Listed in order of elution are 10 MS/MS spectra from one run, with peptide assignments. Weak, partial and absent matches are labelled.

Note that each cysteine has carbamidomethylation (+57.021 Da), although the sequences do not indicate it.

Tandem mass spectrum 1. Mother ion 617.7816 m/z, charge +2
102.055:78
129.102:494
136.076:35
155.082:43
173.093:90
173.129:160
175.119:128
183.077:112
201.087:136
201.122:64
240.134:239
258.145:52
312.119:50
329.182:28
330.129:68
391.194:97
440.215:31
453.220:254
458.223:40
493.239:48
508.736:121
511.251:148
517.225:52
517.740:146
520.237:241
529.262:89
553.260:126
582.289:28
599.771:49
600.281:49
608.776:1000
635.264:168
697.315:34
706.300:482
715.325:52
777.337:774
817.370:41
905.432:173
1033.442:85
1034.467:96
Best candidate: EAERTQESER
Confidence: weak
Alternatives: EARETQESER - very weak
Peaks accounted for, taking the likeliest candidate: prec-H2O(2+) = 608.776, y7(2+) = 453.220, y4 = 520.237, y7 = 905.432, y8(2+) = 517.740, b2 = 201.087, y1 = 175.119, y9(2+) = 553.260, y8-H2O(2+) = 508.736, b2-H2O = 183.077, y3 = 391.194, y8 = 1034.467, a2 = 173.093, a1 = 102.055, b3 = 330.129, b6 = 715.325, b3-H2O = 312.119, b6-H2O = 697.315

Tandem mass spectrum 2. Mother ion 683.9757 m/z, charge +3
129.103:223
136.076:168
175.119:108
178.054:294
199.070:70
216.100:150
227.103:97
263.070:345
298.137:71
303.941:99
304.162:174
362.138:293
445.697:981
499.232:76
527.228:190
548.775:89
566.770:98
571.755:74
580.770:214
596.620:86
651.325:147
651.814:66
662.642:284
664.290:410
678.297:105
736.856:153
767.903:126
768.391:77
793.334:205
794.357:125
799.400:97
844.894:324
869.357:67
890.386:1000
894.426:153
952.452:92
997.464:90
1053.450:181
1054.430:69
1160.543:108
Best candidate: M[+15.9949]DVTDKYKYPEGSSEER
Confidence: very strong
Modifications: oxidation on M1
Calculated monoisotopic mass: 2048.8997 Da
From protein: Protein-glutamine gamma-glutamyltransferase E (Tgm3, Q08189)
Taxon: Mus musculus
Peaks accounted for: y8 = 890.386, y8(2+) = 445.697, y6 = 664.290, b2 = 263.070, y14(2+) = 844.894, b3 = 362.138, prec-CH4SO(3+) = 662.642, b9(2+) = 580.770, y7 = 793.334, y9(2+) = 527.228, y9 = 1053.450, y2 = 304.162, Imm-Y = 136.076, y12(2+) = 736.856, y15(2+) = 894.426, y1 = 175.119, prec-NH3(3+) = 678.297, PE internal = 227.103, b8 = 997.464, y15(3+) = 596.620, b8(2+) = 499.232, b2-CH4SO = 199.070

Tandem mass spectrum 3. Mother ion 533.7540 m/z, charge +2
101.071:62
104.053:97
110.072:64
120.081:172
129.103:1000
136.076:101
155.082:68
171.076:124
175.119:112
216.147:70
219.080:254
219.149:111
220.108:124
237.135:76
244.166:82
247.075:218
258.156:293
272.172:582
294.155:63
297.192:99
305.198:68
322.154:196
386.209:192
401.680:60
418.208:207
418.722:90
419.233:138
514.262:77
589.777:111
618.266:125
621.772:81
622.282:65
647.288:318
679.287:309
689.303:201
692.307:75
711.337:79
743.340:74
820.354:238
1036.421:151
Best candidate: VFQEVCER
Confidence: strong
Modifications: only the fixed ones
Calculated monoisotopic mass: 1065.4913 Da
From protein: Rho family-interacting cell polarization regulator 1 (Ripor1, Q68FE6)
Taxon: Mus musculus
Peaks accounted for: y6 = 820.354, Imm-F = 120.081, y1 = 175.119, a2 = 219.149, y5 = 692.307, Imm-Q = 101.071, y6-H2O(2+) = 401.680

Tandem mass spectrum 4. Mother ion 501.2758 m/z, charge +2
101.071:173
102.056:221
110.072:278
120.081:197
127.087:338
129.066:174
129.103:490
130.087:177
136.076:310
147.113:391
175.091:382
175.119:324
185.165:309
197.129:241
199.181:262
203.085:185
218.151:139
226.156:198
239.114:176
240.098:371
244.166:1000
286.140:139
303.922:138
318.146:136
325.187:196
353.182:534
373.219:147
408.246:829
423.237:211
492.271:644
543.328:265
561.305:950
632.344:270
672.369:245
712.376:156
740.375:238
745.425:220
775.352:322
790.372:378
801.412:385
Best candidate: QQLAPGYPK
Confidence: very strong
Modifications: none
Calculated monoisotopic mass: 1000.5342 Da
From protein: Treacle protein (Tcof1, O08784)
Taxon: Mus musculus
Peaks accounted for: y2 = 244.166, y5 = 561.305, prec-H2O(2+) = 492.271, b3-NH3 = 353.182, y1-H2O = 129.103, y1 = 147.113, b2-NH3 = 240.098, Imm-Y = 136.076, y6 = 632.344, b7-H2O = 740.375, y7 = 745.425, b4-H2O = 423.237, y2-H2O = 226.156, y1-NH3 = 130.087, b2-H2O = 239.114, a1 = 101.071, y7(2+) = 373.219, PGY internal = 318.146

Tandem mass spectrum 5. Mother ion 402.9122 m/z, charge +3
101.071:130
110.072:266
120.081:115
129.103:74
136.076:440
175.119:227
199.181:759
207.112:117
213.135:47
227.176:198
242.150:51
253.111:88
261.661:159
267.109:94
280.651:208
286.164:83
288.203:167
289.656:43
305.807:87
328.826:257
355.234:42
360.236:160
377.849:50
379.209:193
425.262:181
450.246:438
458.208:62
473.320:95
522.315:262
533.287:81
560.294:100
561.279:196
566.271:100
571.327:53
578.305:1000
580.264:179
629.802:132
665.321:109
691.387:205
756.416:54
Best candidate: KYLESLIGKR
Confidence: strong
Modifications: none
Calculated monoisotopic mass: 1205.7132 Da
From protein: VIP peptides (Vip, P32648)
Taxon: Mus musculus
Peaks accounted for: Imm-Y = 136.076, y1 = 175.119, y3 = 360.236, y4 = 473.320
Likely interfering peptide: LLQAGFR (2+), giving b2 = 227.176, b3 = 355.234, y3 = 379.209, y4 = 450.246, y5 = 578.305, y6 = 691.387

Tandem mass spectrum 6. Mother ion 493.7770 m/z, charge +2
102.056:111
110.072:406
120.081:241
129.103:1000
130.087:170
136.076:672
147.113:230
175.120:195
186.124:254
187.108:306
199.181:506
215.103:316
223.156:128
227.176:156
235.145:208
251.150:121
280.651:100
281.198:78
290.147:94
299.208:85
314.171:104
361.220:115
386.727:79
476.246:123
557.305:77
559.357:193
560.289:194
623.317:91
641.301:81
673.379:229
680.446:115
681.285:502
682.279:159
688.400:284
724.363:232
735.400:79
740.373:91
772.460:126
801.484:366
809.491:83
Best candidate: DVVLHTFR
Confidence: very strong
Modifications: none
Calculated monoisotopic mass: 985.5345 Da
From protein: Haloacid dehalogenase-like hydrolase domain-containing protein 3 (Hdhd3, Q9CYW4)
Taxon: Mus musculus
Peaks accounted for: Imm-H = 110.072, b2 = 215.103, a2 = 187.108, Imm-F = 120.081, y5 = 673.379, y1 = 175.120, b3 = 314.171, y4(2+) = 280.651, y6(2+) = 386.727
Likely interfering peptide: LKGSGNLEAIHVIK (3+), giving y1 = 147.113, b3 = 299.208, b6 = 557.305, y6 = 680.446, y7 = 809.491

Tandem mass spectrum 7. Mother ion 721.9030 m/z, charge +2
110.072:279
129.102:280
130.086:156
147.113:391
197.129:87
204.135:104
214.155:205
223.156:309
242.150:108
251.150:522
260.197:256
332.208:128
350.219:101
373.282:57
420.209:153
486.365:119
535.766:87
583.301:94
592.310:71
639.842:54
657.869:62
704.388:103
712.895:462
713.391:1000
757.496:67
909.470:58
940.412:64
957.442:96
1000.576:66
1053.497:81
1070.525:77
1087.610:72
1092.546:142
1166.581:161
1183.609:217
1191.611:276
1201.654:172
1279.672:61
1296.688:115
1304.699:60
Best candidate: QLNSGADRDLLIK
Confidence: very strong
Modifications: none
Calculated monoisotopic mass: 1441.7889 Da
From protein: Calcium-activated chloride channel regulator 1 (Clca1, Q9D7Z6)
Taxon: Mus musculus
Peaks accounted for: prec-NH3(2+) = 713.391, prec-H2O(2+) = 712.895, y1 = 147.113, y1-H2O = 129.102, y2 = 260.197, b11 = 1183.609, a2 = 214.155, y11 = 1201.654, b11-NH3 = 1166.581, y1-NH3 = 130.086, y4 = 486.365, b12 = 1296.688, b2 = 242.150, b9 = 957.442, b11-H2O(2+) = 583.301, b10(2+) = 535.766, b10-NH3 = 1053.497, b10 = 1070.525, y10 = 1087.610, b11(2+) = 592.310, y6 = 757.496, y9 = 1000.576, b9-NH3 = 940.412, y12(2+) = 657.869, b12-NH3 = 1279.672, y3 = 373.282, b12-H2O(2+) = 639.842
Likely interfering peptide: HLVTSEELISEGK (2+), giving y2 = 204.135, b2 = 251.150, b3 = 350.219, y4 = 420.209, b8 = 909.470, y10 = 1092.546, y11 = 1191.611, y12 = 1304.699

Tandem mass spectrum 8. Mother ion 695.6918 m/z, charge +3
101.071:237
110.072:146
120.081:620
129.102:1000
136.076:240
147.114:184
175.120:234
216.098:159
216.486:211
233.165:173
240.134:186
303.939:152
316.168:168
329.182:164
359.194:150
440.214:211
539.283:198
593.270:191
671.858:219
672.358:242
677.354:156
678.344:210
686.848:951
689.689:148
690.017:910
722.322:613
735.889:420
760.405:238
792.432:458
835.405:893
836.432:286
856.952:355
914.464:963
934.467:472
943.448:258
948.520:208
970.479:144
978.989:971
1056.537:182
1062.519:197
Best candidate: KEDELQAALLRAEEEGGAR
Confidence: strong
Modifications: none
Calculated monoisotopic mass: 2084.0498 Da
From protein: Myosin-14 (Myh14, Q6URW6)
Taxon: Mus musculus
Peaks accounted for: y18(2+) = 978.989, y17(2+) = 914.464, prec-NH3(3+) = 690.017, y15(2+) = 792.432, y14(2+) = 735.889, y16(2+) = 856.952, y13(2+) M+1 = 672.358, Imm-Q = 101.071, y1 = 175.120, y13(2+) = 671.858, b2-H2O = 240.134, prec-H2O(3+) = 689.689, y18-NH3(2+) = 970.479

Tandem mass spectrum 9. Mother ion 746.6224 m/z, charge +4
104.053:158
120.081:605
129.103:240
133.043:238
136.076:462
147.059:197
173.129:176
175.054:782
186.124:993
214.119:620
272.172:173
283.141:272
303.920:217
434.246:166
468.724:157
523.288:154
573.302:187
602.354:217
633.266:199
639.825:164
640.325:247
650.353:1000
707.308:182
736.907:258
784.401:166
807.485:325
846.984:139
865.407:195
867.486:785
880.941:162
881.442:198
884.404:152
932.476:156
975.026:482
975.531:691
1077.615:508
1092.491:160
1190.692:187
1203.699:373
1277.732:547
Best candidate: RTDSIYEASSLYGISAMDGVPFTLHPR
Confidence: weak
Peaks accounted for: y7 = 867.486, Imm-F = 120.081, Imm-Y = 136.076, y16(2+) M+1 = 881.442, b7 = 865.407, b5 = 573.302, y2 = 272.172, y7(2+) = 434.246, y16(2+) = 880.941, b10-H2O = 1092.491, Imm-M = 104.053, b8(2+) = 468.724

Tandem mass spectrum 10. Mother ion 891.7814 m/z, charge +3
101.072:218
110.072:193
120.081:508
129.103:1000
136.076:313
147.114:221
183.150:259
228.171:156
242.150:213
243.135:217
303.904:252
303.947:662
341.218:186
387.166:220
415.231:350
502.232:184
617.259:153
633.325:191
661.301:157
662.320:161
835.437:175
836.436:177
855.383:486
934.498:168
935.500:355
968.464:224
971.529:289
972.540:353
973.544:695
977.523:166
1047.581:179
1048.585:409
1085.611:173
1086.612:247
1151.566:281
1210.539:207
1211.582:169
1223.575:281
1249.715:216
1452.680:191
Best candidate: KVLYDLMNMLELNQLGHMDGPGGK
Confidence: strong
Modifications: none
Calculated monoisotopic mass: 2672.3124 Da
From protein: Gasdermin-C2 (Gsdmc2, Q2KHK6)
Taxon: Mus musculus
Peaks accounted for: y1-H2O = 129.103, y9 = 855.383, y5 = 415.231, Imm-Y = 136.076, y22(2+) = 1223.575, y10 = 968.464, y1 = 147.114, Imm-Q = 101.072, Imm-H = 110.072, y14 = 1452.680, b8 = 977.523, y13(2+) = 662.320, y7 = 661.301, b2 = 228.171

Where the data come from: Species sampled: Mus musculus. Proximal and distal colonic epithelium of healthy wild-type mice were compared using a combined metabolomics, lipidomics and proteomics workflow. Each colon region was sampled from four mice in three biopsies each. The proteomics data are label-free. Sample conditions: genotype: wild type; health: healthy. Digestion enzyme: trypsin. Setup: Q Exactive HF-X, HCD.